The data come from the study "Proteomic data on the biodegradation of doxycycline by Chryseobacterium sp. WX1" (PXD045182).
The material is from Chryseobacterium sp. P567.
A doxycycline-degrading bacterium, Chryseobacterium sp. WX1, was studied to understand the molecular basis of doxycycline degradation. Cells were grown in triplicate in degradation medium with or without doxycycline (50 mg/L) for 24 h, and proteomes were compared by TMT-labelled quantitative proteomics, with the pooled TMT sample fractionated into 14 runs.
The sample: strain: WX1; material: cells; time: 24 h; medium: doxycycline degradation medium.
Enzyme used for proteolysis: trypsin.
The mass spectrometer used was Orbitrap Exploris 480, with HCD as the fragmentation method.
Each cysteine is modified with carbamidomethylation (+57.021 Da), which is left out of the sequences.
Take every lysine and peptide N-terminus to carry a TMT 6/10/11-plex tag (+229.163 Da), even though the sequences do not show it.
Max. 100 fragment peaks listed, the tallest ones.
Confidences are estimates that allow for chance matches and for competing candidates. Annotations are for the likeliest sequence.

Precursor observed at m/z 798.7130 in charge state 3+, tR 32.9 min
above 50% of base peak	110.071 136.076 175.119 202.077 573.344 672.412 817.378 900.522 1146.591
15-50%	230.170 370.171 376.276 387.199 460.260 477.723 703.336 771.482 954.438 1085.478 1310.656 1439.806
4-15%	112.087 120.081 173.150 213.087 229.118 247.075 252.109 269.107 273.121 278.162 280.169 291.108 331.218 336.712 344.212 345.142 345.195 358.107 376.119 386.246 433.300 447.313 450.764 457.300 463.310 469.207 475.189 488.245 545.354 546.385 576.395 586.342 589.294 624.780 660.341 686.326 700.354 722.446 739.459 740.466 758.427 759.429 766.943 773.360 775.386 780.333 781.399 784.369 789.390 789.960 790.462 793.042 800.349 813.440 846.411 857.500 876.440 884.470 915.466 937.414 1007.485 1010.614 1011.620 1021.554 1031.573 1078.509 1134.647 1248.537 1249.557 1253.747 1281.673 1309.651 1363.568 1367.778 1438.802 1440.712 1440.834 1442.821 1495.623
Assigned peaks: {"110.071": "immonium H", "112.087": "immonium R-NH3", "136.076": "immonium Y", "175.119": "y1", "213.087": "internal PD", "229.118": "internal VE", "230.170": "tag ion", "247.075": "internal MD", "252.109": "internal HN", "269.107": "internal MH", "273.121": "y2-NH3", "331.218": "b1", "358.107": "internal EMD-H2O", "370.171": "y3-NH3", "376.119": "internal EMD", "387.199": "y3", "460.260": "b2", "469.207": "y8-NH3²⁺", "475.189": "internal VEMD", "477.723": "y8²⁺", "488.245": "y4", "545.354": "a3", "573.344": "b3", "589.294": "y5", "624.780": "y10²⁺", "672.412": "b4", "703.336": "y6", "771.482": "b5", "793.042": "precursor-NH3³⁺", "800.349": "y7-NH3", "817.378": "y7", "900.522": "b6", "937.414": "y8-NH3", "954.438": "y8", "1031.573": "b7", "1085.478": "y9", "1146.591": "b8", "1248.537": "y10", "1309.651": "b9", "1310.656": "b9+i", "1363.568": "y11"}
ID: TEIVVEMDYMHNNTTPDR
Match confidence: high
PTMs: only the fixed ones
Elemental formula: C98[13C]4H161N26[15N]O35S2
Monoisotopic mass: 2393.1194 Da
Mass error: -0.9 ppm
Matched intensity: 69%
Cleavages seen: 16 of 17
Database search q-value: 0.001